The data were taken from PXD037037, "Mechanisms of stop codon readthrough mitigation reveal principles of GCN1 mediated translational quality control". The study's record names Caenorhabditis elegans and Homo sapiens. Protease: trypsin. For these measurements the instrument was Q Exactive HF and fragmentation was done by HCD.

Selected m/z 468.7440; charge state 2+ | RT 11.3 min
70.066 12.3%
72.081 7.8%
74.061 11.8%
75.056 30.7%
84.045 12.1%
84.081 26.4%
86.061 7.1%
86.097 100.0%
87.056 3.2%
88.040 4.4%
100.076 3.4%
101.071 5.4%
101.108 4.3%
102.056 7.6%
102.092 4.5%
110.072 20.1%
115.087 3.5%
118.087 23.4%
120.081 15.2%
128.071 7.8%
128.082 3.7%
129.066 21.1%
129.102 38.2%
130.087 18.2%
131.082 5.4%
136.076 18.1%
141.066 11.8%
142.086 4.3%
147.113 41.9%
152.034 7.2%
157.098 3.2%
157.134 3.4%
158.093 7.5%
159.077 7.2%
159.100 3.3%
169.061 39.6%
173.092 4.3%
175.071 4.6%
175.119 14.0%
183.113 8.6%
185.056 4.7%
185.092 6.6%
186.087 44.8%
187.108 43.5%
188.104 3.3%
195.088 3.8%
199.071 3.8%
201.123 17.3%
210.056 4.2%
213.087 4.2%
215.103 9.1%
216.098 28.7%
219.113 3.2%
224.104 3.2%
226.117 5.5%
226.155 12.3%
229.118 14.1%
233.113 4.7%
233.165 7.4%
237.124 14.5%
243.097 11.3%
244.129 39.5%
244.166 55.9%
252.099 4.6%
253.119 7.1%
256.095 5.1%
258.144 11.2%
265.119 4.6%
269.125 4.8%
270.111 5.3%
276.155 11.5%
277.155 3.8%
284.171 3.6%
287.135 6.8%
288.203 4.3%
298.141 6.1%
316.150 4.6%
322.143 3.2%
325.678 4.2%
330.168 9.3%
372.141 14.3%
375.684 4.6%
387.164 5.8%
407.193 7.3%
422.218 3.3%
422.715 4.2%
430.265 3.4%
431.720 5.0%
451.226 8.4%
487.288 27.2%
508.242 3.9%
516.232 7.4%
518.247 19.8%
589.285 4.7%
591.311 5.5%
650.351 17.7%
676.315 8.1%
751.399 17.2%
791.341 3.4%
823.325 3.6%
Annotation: immonium P at 70.066, immonium T at 74.061, immonium Q-NH3 at 84.045, immonium K-NH3 at 84.081, immonium Q at 101.071, immonium K at 101.108, y1-H2O at 129.102, y1-NH3 at 130.087, immonium Y at 136.076, y1 at 147.113, a2 at 158.093, b2-NH3 at 169.061, b2 at 186.087, y2-H2O at 226.155, y2 at 244.166, b3-H2O at 269.125, b3-NH3 at 270.111, b3 at 287.135, internal-TYG at 322.143, y5(2+) at 325.678, internal-YGK[+58.0055] at 407.193, y3 at 430.265, y7-NH3(2+) at 431.720, y4 at 487.288, internal-TYGK[+58.0055] at 508.242, y5 at 650.351, y6 at 751.399
First choice: GQTYGK[+58.0055]PK, likely
Measured neutral mass: 935.473 Da